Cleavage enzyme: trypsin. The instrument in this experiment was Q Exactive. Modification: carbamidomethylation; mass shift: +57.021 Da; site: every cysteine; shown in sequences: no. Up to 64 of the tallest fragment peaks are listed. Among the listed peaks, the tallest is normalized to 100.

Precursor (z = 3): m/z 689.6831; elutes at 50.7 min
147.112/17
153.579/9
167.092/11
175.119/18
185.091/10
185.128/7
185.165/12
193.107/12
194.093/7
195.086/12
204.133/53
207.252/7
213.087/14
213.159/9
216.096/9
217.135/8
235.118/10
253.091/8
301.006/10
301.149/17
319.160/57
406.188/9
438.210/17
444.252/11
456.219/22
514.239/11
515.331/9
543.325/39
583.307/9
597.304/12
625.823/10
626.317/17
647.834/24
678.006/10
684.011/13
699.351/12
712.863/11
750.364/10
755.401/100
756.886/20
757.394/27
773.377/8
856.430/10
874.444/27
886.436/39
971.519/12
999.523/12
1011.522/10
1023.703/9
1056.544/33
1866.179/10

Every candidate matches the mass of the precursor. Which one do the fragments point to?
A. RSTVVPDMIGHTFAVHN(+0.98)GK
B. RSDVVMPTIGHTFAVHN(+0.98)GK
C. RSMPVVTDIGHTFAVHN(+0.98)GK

Selected: A, RSTVVPDMIGHTFAVHN(+0.98)GK. Matched b and y fragment ions: 15 for A, 12 for B and 13 for C.

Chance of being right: 99%
Matched peaks: y1 147.112 | internal-GH-CO 167.092 | internal-PD-CO 185.091 | internal-GH 195.086 | y2 204.133 | internal-PD 213.087 | internal-HN(+0.98) 253.091 | y3-H2O 301.149 | y3 319.160 | y4-H2O 438.210 | b4 444.252 | y4 456.219 | a5 515.331 | b5 543.325 | b11²⁺ 597.304 | y6 626.317 | b12²⁺ 647.834 | prec-NH3³⁺ 684.011 | b13-NH3²⁺ 712.863 | b7 755.401 | b14²⁺ 756.886 | b14²⁺ iso1 757.394 | y7 773.377 | y8-H2O 856.430 | y8 874.444 | b8 886.436 | b9 999.523 | b10 1056.544